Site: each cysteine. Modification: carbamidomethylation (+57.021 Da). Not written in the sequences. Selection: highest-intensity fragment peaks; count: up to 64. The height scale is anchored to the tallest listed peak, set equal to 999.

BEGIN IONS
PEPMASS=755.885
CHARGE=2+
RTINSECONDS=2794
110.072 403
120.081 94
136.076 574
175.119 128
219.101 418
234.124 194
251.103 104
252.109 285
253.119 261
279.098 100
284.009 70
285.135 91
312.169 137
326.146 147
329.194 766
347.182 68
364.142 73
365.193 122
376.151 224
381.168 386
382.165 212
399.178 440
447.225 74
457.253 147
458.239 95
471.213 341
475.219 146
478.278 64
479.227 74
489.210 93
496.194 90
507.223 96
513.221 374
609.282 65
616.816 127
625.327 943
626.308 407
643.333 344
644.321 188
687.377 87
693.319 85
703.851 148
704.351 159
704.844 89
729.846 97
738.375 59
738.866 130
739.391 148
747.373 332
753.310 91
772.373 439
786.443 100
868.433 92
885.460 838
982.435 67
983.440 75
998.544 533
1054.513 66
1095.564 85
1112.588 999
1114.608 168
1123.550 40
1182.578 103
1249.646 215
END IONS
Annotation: y1 +R (175.119); y3 +PG (329.194); y4 +Q (457.253); y5 +W (643.333); y6 +Q(deam) (772.373); y7 +L (885.460); y8 +I (998.544); y9 +N (1112.588); y10 +H (1249.646); y10++ (625.327); b3 +NFH (399.178); b4 +N (513.221); b5 +I (626.308); b6 +L (739.391); b7 +Q(deam) (868.433); b8 +W (1054.513); b9 +Q (1182.578); y3-NH3 (312.169); y9-NH3 (1095.564); y10-NH3++ (616.816); b3-H2O (381.168); b4-NH3 (496.194); b5-NH3 (609.282); a2 (234.124); prec-NH3++ (747.373); HN internal (252.109); FH internal (285.135); HNI internal (365.193); HNIL internal (478.278); Imm-H (110.072); Imm-F (120.081)
Best candidate: NFHNILQ(deam)WQPGR (very strong, 98%)
Chemical formula: C69H99N21O18; Calculated mass: 1509.7477 Da; Backbone bonds with an ion: 9 of 11; Protein: Interleukin-22 receptor subunit alpha-2 (IL22RA2, Q969J5); Neutral mass: 1509.755 Da; Order not shown by the fragments: N1-F2, P10-G11

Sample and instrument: The sample comes from Homo sapiens. Enzymatic digestion was performed using trypsin. Fragmentation = HCD.